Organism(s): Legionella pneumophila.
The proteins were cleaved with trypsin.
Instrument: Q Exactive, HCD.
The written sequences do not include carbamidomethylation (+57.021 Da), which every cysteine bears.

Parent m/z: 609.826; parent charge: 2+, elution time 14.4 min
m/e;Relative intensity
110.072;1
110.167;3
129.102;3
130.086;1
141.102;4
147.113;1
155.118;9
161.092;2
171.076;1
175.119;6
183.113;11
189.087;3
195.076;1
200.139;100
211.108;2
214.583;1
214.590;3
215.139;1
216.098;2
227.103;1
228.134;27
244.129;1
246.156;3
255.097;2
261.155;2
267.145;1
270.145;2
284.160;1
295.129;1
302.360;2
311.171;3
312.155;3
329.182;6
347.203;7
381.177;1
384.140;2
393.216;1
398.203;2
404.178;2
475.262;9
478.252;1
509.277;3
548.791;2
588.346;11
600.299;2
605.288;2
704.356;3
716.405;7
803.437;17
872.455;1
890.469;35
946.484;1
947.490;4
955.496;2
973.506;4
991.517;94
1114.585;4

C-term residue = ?
Arginine (R)

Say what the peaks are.
- a2, 200.139
- y9, 991.517
- y8, 890.469
- b2, 228.134
- y7, 803.437
- y5, 588.346
- y4, 475.262
- y6, 716.405
- y3, 347.203
- b3, 329.182
- y1, 175.119
- y2, 246.156
- b3-H2O, 311.171
- b3-NH3, 312.155
- internal TS, 189.087
- b2-NH3, 211.108
- b4-H2O, 398.203
- internal TS-CO, 161.092
- internal SQ, 216.098
- internal TSSQ, 404.178
- internal TS-H2O, 171.076
- y7-H2O++, 393.216
- internal IT, 215.139

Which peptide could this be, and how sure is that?
NITSSQLQTAR
Estimated confidence: very strong, 99%